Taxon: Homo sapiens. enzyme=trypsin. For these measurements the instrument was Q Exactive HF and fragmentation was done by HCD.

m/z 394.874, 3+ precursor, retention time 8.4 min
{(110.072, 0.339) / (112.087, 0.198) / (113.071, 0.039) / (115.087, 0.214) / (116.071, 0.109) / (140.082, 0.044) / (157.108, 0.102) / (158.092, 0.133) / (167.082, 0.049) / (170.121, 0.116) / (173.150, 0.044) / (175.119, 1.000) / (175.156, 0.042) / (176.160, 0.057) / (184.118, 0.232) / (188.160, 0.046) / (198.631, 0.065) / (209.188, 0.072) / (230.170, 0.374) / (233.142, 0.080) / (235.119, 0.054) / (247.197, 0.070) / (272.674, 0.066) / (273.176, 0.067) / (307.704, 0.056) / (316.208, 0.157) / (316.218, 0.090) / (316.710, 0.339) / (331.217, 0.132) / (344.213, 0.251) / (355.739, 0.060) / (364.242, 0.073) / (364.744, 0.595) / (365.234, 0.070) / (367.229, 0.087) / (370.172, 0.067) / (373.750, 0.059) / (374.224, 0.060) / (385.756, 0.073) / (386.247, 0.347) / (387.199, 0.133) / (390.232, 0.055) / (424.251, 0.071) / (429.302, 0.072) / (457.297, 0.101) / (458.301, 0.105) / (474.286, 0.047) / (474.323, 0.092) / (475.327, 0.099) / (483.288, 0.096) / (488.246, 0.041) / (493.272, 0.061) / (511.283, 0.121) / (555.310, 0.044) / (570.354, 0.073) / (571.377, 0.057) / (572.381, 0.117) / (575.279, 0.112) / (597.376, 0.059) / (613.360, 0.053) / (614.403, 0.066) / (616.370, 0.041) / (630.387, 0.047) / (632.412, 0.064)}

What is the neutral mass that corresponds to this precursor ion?
First m/z − 1.00728, then × 3: 1181.600 Da.

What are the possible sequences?
[+229.1629]-HGSPSTPDR
Chance of being right: 99%

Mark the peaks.
imm. H 110.07; imm. R-NH3 112.09; y(1)-H2O 157.11; y(1)-NH3 158.09; y(1) 175.12; b(1)++ 184.12; intact tag 230.17; b(1) 367.23; y(3)-NH3 370.17; y(3) 387.20; b(2) 424.25; a(3) 483.29; y(4) 488.25; b(3)-H2O 493.27; b(3) 511.28; y(5) 575.28

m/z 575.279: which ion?
The ion observed at m/z 575.279 is y(5). It represents the last 5 residues (STPDR), charge 1+.